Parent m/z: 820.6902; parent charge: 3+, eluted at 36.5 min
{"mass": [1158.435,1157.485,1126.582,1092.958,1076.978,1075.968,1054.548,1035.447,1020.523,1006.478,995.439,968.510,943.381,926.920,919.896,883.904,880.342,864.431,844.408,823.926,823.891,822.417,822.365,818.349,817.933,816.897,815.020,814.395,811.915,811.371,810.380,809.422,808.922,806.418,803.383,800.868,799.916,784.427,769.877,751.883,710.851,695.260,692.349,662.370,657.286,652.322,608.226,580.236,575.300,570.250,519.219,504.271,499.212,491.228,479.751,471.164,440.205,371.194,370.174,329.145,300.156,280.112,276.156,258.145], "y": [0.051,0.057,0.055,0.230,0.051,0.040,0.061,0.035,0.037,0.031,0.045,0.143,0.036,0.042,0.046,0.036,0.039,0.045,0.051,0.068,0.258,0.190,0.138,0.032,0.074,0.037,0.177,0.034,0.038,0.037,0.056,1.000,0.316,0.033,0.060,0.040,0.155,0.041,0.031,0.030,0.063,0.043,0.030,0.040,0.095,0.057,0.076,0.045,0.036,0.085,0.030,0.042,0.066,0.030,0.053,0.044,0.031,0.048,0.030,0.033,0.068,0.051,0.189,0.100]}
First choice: C[+57.0215]FYHSGQYDSQEHFVALDEK - secure, 99%
Mods: carbamidomethylation on C1 | Mass error: -0.0 ppm | Matched intensity: 28% | Cleavages seen: 12 of 19 | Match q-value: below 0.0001 | Order not shown by the fragments: C1-F2, G6-Q7, Y8-D9, S10-E12, H13-V15
Labelled peaks:
y2-H2O	258.145
y2	276.156
a2	280.112
internal ALD	300.156
b3	471.164
y8++	479.751
y4	504.271
y5	575.300
a4	580.236
b4	608.226
b5	695.260
precursor-NH3+++	815.020
b7	880.342
y16++	926.920
b15++	943.381
y17++	995.439
b17++	1035.447
y18++	1076.978
b18++	1092.958
b19++	1157.485
b9	1158.435

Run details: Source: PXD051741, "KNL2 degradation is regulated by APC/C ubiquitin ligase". Taxonomy: Arabidopsis thaliana. Sample conditions: extract: IgG bead affinity purification, in-gel tryptic digest. Protein digestion was performed with trypsin. The data come from maXis.